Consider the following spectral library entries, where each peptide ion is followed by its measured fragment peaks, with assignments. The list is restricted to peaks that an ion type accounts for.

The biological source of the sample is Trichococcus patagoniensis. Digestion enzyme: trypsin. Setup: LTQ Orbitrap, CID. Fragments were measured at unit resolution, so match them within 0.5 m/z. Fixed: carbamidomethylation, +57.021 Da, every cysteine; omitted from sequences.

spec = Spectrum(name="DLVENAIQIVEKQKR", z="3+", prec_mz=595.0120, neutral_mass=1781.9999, MZ=[200.87, 229.00, 328.06, 394.28, 519.02, 571.57, 606.76, 663.89, 688.42, 719.64, 728.25, 777.78], rel_int=[8, 21, 5, 3, 25, 13, 5, 30, 6, 11, 85, 100], ann=["a2", "b2", "b3", "y6^2", "y13^3", "y9^2", "y10^2", "y11^2", "y5", "y12-H2O^2", "y12^2", "y13^2"])
Estimated probability: 99%

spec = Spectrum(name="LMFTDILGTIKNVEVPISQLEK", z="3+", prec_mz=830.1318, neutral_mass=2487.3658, MZ=[407.79, 521.81, 587.14, 674.50, 714.91, 721.00, 723.93, 779.31, 788.37, 814.26, 815.28, 828.02, 834.01, 884.70, 913.57, 941.01, 986.77, 1042.24, 1043.24, 1105.34, 1113.94, 1122.52, 1171.35, 1674.93], rel_int=[8, 6, 5, 9, 7, 17, 17, 9, 70, 100, 20, 6, 9, 12, 27, 13, 10, 33, 11, 14, 10, 64, 15, 17], ann=["y7^2", "y9^2", "y5-NH3", "b12^2", "b13-H2O^2", "b6", "b13^2", "b14-H2O^2", "b14^2", "y7", "y7 13C", "y15^2", "b7", "y16^2", "y8", "y17^2", "b18^2", "y9", "y9 13C", "b10", "y20-NH3^2 or y20-H2O^2", "y20^2", "b21^2", "b15"])
Estimated probability: 99%

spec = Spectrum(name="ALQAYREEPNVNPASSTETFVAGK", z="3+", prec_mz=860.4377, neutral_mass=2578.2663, MZ=[597.69, 654.76, 693.38, 751.08, 777.45, 809.77, 821.09, 939.30, 979.37, 1026.21, 1152.76, 1172.45, 1188.68, 1194.28, 1216.79, 1308.40, 1385.56], rel_int=[47, 38, 55, 19, 35, 30, 40, 33, 54, 27, 67, 21, 36, 100, 38, 19, 52], ann=["y12^2", "y13^2", "b12^2", "y7", "b14^2", "y16^2", "b15^2", "y9", "b18^2", "y10", "b21^2", "b10", "b22^2", "y12", "b23^2", "y13", "b12"])
Estimated probability: 99%